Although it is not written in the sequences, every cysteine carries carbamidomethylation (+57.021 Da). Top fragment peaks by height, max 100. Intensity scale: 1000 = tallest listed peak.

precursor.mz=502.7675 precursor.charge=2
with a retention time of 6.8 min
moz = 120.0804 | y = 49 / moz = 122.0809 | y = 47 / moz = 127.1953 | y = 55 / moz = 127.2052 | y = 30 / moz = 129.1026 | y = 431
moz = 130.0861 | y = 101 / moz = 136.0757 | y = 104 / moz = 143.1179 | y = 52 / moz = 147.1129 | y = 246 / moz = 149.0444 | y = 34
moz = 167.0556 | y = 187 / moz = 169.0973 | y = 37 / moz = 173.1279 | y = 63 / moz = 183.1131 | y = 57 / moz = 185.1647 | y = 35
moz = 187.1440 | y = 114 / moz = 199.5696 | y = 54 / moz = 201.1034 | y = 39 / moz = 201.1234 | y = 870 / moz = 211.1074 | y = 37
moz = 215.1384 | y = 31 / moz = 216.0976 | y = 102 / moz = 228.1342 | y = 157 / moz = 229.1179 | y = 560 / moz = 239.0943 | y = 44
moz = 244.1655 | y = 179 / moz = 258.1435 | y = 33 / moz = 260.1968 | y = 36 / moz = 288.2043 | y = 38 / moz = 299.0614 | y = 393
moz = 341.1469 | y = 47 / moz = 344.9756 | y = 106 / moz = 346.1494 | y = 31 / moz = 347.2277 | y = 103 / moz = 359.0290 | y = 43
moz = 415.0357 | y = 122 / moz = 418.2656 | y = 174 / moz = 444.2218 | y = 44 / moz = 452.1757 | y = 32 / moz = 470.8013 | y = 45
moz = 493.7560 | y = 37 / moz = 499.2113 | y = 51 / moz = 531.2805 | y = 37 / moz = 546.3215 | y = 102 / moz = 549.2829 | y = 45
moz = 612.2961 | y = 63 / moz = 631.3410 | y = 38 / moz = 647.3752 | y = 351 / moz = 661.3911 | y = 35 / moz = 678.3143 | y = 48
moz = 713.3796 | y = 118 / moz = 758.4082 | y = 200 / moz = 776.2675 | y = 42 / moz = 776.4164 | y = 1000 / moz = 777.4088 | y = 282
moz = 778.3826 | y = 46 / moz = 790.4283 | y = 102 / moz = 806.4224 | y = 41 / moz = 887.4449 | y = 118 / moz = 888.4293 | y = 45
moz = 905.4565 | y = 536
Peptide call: VEETQASIK
How sure: very strong
PTMs: none | Elemental formula: C42H73N11O17 | Calculated monoisotopic mass: 1003.5186 Da | Precursor mass error: +1.8 ppm | Explained intensity: 60% | Neutral mass: 1003.520 Da
Identified fragments:
129.1026  y1-H2O+
130.0861  y1-NH3+
147.1129  y1+
201.1234  a2+
211.1074  b2-H2O+
229.1179  b2+
260.1968  y2+
347.2277  y3+
418.2656  y4+
444.2218  y8-H2O++
493.7560  p-H2O++
546.3215  y5+
647.3752  y6+
758.4082  y7-H2O+
776.4164  y7+
887.4449  y8-H2O+
888.4293  y8-NH3+
905.4565  y8+

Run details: Protease used: trypsin. Fragmented using HCD.